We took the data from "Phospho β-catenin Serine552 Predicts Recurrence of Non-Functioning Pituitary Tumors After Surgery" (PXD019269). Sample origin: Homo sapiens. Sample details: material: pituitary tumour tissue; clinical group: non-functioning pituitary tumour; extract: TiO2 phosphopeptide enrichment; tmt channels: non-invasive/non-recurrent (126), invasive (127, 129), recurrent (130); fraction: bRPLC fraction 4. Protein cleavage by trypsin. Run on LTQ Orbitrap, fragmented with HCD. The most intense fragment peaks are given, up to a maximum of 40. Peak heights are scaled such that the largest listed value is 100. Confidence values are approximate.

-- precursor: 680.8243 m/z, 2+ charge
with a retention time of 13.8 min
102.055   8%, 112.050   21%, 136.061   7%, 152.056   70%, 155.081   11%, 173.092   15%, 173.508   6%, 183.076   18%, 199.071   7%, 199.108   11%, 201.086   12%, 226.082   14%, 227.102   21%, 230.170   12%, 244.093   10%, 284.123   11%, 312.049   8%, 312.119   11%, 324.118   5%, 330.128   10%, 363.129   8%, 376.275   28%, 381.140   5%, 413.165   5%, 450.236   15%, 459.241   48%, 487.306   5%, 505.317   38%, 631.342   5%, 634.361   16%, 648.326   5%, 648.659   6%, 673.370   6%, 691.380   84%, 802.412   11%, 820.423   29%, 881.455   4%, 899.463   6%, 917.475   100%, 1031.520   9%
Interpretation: EAENPEGEEK[TMT6plex]
Assignment confidence: very high, 99%
Bond coverage: 8 of 9
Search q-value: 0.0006
Source protein: Hepatoma-derived growth factor (HDGF, P51858)
Species: Homo sapiens
Measured neutral mass: 1359.634 Da
Explained peaks:
| m/z | ion |
|---|---|
| 102.055 | a1 |
| 173.092 | a2 |
| 183.076 | b2-H2O |
| 199.108 | PE-CO internal |
| 201.086 | b2 |
| 226.082 | EN-H2O internal |
| 227.102 | PE internal |
| 230.170 | whole tag |
| 244.093 | EN internal |
| 284.123 | PEG internal |
| 312.119 | b3-H2O |
| 330.128 | b3 |
| 376.275 | y1 |
| 413.165 | PEGE internal |
| 450.236 | y6-H2O 2+ |
| 459.241 | y6 2+ |
| 487.306 | y2-H2O |
| 505.317 | y2 |
| 634.361 | y3 |
| 673.370 | y4-H2O |
| 691.380 | y4 |
| 802.412 | y5-H2O |
| 820.423 | y5 |
| 899.463 | y6-H2O |
| 917.475 | y6 |
| 1031.520 | y7 |